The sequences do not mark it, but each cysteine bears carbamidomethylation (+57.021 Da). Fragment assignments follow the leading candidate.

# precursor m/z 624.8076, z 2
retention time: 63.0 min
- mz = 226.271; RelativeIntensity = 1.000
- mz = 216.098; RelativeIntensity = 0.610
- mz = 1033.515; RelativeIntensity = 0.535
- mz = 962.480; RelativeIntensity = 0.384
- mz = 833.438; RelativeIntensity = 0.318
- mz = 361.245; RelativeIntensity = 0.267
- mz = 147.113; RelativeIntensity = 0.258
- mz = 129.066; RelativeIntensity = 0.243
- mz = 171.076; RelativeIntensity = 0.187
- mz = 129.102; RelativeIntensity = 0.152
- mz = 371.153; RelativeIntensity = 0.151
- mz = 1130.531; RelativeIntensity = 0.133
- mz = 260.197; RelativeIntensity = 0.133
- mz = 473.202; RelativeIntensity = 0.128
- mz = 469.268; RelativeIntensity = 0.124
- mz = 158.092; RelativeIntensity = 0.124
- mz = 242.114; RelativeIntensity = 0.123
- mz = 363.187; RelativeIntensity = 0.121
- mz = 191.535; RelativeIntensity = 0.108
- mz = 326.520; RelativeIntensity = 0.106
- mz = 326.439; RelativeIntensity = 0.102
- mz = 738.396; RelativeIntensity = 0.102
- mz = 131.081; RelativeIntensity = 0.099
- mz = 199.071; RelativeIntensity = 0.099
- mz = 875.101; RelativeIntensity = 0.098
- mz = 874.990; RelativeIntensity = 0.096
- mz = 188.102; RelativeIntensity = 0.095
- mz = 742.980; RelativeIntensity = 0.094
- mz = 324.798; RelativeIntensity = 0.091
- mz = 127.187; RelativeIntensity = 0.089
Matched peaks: y1 +K = 147.113, y2 +I = 260.197, y3 +T = 361.245, y7 = 833.438, y8 +E = 962.480, y9 +A = 1033.515, b2 +TN = 216.098, y1-H2O = 129.102, y10-NH3 = 1130.531, b2-NH3 = 199.071, a2 = 188.102, int N[-17.0265]EFV = 473.202
Candidate peptides:
  TNAEN[-17.0265]EFVTIK | 70%
Neutral mass: 1247.601 Da

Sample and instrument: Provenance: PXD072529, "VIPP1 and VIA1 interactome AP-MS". Species in the dataset: Synechocystis sp. PCC 6803 and Chlamydomonas reinhardtii. Conditions of this sample: extract: co-immunoprecipitation eluate, in-gel trypsin digest. Digestion protease: trypsin. Fragmentation type: HCD.